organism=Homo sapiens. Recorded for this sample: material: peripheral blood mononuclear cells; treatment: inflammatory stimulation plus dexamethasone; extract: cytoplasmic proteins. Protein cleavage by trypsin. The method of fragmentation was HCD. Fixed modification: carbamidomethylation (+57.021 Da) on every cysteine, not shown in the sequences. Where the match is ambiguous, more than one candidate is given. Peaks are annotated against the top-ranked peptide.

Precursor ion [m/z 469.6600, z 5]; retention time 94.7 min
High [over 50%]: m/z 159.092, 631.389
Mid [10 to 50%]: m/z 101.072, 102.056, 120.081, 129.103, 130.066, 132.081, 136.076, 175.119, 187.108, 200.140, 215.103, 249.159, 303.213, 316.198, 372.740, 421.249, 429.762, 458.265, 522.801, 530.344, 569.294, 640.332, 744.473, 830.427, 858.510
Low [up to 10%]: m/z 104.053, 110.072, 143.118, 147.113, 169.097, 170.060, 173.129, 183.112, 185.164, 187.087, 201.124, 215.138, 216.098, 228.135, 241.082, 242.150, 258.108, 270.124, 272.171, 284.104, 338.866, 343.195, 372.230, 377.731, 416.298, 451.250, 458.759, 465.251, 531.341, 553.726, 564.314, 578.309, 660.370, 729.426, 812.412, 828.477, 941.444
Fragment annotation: 175.119 -> y1 | 303.213 -> y2 | 416.298 -> y3 | 530.344 -> y4 | 631.389 -> y5 | 316.198 -> y5^2+ | 744.473 -> y6 | 372.740 -> y6^2+ | 858.510 -> y7 | 429.762 -> y7^2+ | 522.801 -> y8^2+ | 215.103 -> b2 | 830.427 -> b7 | 465.251 -> b8^2+ | 200.140 -> y3-NH3^2+ | 421.249 -> y7-NH3^2+ | 812.412 -> b7-H2O | 187.108 -> a2 | 215.138 -> internal-LT | 216.098 -> internal-TN | 228.135 -> internal-NL | 242.150 -> internal-IQ | 258.108 -> internal-QE | 458.265 -> internal-TKEV | 101.072 -> imm. Q | 102.056 -> imm. E | 159.092 -> imm. W
Peptide candidates:
1. VDEKTKEVIQEWNLTNIKR via the M+1 peak (confidence 90%)
Calculated monoisotopic mass: 2342.2594 Da